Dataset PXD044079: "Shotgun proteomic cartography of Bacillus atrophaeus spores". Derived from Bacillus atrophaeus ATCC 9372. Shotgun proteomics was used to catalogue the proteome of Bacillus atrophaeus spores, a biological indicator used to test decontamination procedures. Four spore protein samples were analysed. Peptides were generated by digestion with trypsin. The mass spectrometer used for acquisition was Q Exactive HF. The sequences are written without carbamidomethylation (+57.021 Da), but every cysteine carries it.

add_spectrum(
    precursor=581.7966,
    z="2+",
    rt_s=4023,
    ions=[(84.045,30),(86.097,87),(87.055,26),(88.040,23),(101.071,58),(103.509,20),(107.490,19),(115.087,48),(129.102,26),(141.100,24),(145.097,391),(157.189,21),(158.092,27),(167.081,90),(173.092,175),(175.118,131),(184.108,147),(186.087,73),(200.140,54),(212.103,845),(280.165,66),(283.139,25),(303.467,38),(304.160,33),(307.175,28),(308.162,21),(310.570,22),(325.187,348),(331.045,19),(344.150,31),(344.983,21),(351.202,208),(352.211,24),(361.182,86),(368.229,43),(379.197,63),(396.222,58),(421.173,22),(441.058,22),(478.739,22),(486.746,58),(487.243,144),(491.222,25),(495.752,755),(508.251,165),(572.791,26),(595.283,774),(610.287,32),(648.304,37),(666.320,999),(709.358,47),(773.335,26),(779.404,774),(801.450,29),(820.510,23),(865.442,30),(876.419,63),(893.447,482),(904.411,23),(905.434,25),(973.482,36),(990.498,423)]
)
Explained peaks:
imm E-18 84.045
imm L/I 86.097
imm N 87.055
a2 145.097
y1-17 158.092
b2 173.092
y1 175.118
int(PN-28) 184.108
int(PN) 212.103
int(APN) 283.139
y2 304.160
int(PNL) 325.187
y3 361.182
int(APNL) 396.222
int(SFGE) 421.173
y9-18^2 486.746
y9-17^2 487.243
y4-17 491.222
y9^2 495.752
y4 508.251
p-18^2 572.791
y5 595.283
y6-18 648.304
y6 666.320
y7 779.404
y8-17 876.419
y8 893.447
y9 990.498
Assignment: TAPNLASFGER (prob. 99%)
Modifications: none
Monoisotopic mass: 1161.5778 Da
Mass error: +0.7 ppm
Bonds covered: 9 of 10
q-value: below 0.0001
Organism: Bacillus atrophaeus
Neutral mass: 1161.579 Da
Order not fixed by the main ion series: T1-A2